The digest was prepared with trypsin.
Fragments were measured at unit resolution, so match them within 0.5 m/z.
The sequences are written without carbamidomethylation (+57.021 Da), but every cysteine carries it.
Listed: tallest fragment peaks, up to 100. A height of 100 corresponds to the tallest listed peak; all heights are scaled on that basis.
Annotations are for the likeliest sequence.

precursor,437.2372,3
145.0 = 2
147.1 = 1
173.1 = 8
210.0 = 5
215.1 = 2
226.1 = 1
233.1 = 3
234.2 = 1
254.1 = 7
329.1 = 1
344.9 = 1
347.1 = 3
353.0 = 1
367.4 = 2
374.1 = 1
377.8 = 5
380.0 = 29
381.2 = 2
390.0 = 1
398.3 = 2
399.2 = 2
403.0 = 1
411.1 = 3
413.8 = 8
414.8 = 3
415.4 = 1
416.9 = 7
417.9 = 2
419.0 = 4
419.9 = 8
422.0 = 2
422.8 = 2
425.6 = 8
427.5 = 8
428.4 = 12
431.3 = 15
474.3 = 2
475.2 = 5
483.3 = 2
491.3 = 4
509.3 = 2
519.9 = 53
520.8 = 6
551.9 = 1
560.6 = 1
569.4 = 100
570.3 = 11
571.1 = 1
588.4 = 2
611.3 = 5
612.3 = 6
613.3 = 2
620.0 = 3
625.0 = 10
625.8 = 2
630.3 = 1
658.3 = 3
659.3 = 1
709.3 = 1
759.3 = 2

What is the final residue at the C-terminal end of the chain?
Arginine, written R.

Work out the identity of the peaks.
569.4 (y10(2+)), 519.9 (y9(2+)), 380.0 (y10(3+)), 431.3 (parent-H2O(3+)), 427.5 (y7(2+)), 173.1 (b2), 254.1 (b3-H2O), 377.8 (y6(2+)), 491.3 (y8(2+)), 620.0 (y11(2+)), 145.0 (a2)

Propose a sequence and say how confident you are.
ATVGQVSNHLQR - confident

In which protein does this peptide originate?
Uncharacterized protein (CHLRE_07g348850v5, A0A2K3DL58), residues 268 to 279.